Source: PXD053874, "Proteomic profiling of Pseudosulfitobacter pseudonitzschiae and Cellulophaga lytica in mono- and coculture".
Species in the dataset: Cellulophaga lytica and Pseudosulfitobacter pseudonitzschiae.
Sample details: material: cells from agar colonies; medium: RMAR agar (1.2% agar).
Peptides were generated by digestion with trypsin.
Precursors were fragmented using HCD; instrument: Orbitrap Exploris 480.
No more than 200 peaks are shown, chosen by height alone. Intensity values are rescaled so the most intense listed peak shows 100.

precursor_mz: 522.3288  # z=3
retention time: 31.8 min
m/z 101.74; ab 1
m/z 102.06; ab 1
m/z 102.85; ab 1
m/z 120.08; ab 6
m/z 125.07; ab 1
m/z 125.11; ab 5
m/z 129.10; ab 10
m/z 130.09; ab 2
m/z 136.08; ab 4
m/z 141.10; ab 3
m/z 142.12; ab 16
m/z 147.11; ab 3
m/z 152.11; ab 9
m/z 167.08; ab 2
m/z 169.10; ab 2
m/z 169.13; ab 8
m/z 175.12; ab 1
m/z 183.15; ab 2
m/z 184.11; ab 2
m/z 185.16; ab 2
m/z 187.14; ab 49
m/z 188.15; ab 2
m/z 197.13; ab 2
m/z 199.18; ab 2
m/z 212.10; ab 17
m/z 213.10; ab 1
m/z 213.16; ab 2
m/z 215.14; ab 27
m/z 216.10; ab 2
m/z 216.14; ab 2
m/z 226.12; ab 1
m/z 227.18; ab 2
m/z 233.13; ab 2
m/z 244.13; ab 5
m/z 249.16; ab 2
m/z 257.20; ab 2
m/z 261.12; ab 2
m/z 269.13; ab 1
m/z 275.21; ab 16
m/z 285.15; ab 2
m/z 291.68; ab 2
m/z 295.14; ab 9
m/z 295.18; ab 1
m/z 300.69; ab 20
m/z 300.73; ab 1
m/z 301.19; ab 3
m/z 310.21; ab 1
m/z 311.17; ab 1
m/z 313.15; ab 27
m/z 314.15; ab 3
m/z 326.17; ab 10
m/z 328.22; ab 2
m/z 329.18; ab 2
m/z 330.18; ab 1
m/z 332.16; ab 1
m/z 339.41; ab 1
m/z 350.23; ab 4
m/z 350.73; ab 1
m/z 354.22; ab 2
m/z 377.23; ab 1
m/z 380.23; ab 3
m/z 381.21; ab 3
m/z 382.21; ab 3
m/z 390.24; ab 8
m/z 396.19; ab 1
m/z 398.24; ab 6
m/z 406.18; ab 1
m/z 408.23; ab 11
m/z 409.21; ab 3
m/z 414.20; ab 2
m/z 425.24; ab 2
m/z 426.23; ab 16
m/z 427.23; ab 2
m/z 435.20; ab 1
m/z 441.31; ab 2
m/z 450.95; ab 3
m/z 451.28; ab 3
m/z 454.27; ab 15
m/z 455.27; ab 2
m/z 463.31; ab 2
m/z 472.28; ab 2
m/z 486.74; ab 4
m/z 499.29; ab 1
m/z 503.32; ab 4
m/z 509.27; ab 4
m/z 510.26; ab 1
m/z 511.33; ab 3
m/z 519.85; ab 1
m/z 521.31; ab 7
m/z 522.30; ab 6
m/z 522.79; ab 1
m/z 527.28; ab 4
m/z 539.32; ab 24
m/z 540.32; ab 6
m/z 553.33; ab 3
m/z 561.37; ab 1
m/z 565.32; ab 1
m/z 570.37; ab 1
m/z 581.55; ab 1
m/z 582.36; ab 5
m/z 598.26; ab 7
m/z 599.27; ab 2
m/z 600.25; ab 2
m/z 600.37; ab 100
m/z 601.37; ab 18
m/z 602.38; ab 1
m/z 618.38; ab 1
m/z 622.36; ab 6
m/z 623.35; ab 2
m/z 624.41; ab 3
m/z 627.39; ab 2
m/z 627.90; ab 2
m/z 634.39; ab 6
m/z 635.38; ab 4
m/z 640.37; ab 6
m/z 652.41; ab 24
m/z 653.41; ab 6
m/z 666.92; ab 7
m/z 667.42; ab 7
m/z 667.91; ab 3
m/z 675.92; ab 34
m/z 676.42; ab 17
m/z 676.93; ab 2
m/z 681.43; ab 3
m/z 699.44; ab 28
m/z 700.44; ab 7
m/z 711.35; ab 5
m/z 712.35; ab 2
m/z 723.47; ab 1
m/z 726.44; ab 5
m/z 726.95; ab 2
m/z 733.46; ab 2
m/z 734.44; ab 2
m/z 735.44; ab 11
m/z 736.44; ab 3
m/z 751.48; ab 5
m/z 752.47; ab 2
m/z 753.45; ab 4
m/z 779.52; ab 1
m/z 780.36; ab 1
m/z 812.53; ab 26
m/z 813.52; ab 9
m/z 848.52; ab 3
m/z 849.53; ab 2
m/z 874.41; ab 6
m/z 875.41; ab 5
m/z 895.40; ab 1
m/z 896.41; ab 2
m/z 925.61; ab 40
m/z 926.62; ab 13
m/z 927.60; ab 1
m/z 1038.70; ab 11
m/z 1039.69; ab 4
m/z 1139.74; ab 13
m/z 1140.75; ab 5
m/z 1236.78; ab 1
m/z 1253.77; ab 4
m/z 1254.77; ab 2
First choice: LTPNTILIVPLDKK - 0.99
Modified residues: none; Monoisotopic mass: 1563.9600 Da; Precursor mass error: +2.9 ppm; Intensity explained: 79%; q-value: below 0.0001; From protein: Peptidoglycan-binding lysin domain protein (Celly_0224, F0RH21); Protein positions: 69-82; Taxon: Cellulophaga lytica; Residues the ladder does not order: none
Labelled peaks:
ion	m/z
y5	600.37
a2	187.14
y8	925.61
y12^2	675.92
y6	699.44
int TPN	313.15
b2	215.14
y7	812.53
int PNTIL	539.32
int PNTILI	652.41
y5^2	300.69
y5+i	601.37
y12^2+i	676.42
int PN	212.10
b4	426.23
y2	275.21
int PLDK	454.27
y8+i	926.62
y10	1139.74
b4-18	408.23
y9	1038.70
b7-18	735.44
int PLD	326.17
y1-18	129.10
int TPN-18	295.14
y3	390.24
y12-18^2+i	667.42
y6+i	700.44
y12-18^2	666.92
a4	398.24
int PNTILI+i	653.41
int PNTIL+i	540.32
b6-18	622.36
b6	640.37
y5-18	582.36
int DK	244.13
y13^2	726.44
y10+i	1140.75
b7	753.45
y9+i	1039.69
y4	503.32
b5-18	509.27
y6^2	350.23
y11	1253.77
b5	527.28
b8-18	848.52
y5^2+i	301.19
y1	147.11
b4-17	409.21
int TPN+i	314.15
b7-18+i	736.44
y12^3	450.95
y6-18	681.43
y12^3+i	451.28
int PN-28	184.11
y11^2	627.39
a2+i	188.15
y12^2+2i	676.93
int PLDK+i	455.27
b2+i	216.14
int VPLD	425.24
int TIL	328.22
int IV-28	185.16
y13^2+i	726.95
int TILI	441.31
y11+i	1254.77
y5-18^2	291.68
int IL	227.18
y1-17	130.09
int IV	213.16
int NT	216.10
b6-17	623.35
b2-18	197.13
int TPNT	414.20
y11^2+i	627.90
int IL-28	199.18
y8^2	463.31
y2-18	257.20
b8-18+i	849.53
int NTI	329.18
a5	499.29
y5+2i	602.38
int PN+i	213.10
y10-18^2	561.37
y10^2	570.37
int NTI-18	311.17
y6^2+i	350.73
int IVP	310.21
y9^2	519.85